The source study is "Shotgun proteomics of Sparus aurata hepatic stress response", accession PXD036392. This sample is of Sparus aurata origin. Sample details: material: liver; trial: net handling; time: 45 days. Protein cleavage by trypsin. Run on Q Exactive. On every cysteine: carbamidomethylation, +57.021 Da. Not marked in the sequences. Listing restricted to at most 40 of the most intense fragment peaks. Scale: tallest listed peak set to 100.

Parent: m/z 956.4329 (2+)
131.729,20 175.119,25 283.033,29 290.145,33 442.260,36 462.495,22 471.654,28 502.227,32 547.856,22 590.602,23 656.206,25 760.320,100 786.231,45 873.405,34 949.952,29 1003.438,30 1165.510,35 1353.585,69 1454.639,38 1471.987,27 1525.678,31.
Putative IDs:
  IDSAATSTYEIGNSPDDR (very strong, 99%)
PTMs: none
Formula: C78H122N22O34
Calculated monoisotopic mass: 1910.8494 Da
Mass error: +1.0 ppm
Matched intensity: 54%
Backbone bonds with an ion: 9 of 17
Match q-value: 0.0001
Protein match: Low molecular weight phosphotyrosine protein phosphatase (ACP1, A0A671XJT3)
Neutral mass: 1910.851 Da
Residues whose order the peaks leave open: I1-A4, S7-T8, Y9-E10, G12-S14, P15-D16
Annotated peaks: 175.119 [y1], 290.145 [y2], 502.227 [y4], 760.320 [y7], 873.405 [y8], 1165.510 [y10], 1353.585 [y12], 1454.639 [y13], 1525.678 [y14]